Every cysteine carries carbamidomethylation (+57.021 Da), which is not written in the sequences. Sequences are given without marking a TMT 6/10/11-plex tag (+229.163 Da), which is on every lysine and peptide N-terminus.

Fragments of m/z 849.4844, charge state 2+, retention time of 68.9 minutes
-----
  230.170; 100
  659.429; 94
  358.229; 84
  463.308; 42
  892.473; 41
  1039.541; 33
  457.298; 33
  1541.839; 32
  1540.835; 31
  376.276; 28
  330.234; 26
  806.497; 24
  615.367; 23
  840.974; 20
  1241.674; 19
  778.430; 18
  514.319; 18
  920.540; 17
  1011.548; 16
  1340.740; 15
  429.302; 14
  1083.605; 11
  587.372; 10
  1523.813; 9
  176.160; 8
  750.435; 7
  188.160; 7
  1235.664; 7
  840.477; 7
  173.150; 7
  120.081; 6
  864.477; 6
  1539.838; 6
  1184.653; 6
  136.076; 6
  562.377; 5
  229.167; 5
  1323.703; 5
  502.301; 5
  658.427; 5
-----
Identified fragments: 376.276 is y(1), 463.308 is y(2), 562.377 is y(3), 659.429 is y(4), 806.497 is y(5), 920.540 is y(6), 1083.605 is y(7), 1184.653 is y(8), 1241.674 is y(9), 1340.740 is y(10), 358.229 is b(1), 457.298 is b(2), 514.319 is b(3), 615.367 is b(4), 778.430 is b(5), 892.473 is b(6), 1039.541 is b(7), 1235.664 is b(9), 330.234 is a(1), 429.302 is a(2), 587.372 is a(4), 750.435 is a(5), 864.477 is a(6), 1011.548 is a(7), 840.477 is precursor-H2O++, 840.974 is precursor-NH3++, 120.081 is immonium F, 136.076 is immonium Y, 230.170 is intact tag
Best candidate: QVGTYNFPVSK (confidence 99%)
Chemical formula: C73[13C]8H126N16[15N]2O21
Precursor mass error: -0.7 ppm
Matched intensity: 86%
Species: Synechococcus elongatus
Measured neutral mass: 1696.954 Da
Residues the ladder does not order: none

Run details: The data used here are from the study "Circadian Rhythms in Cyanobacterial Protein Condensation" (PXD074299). Species: Synechococcus elongatus PCC 7942 = FACHB-805. Experimental condition: strain: PCC 7942; time: dusk; extract: insoluble pellet fraction. The digest was prepared with trypsin. Fragmentation was carried out by HCD, with Orbitrap Fusion Lumos as the instrument.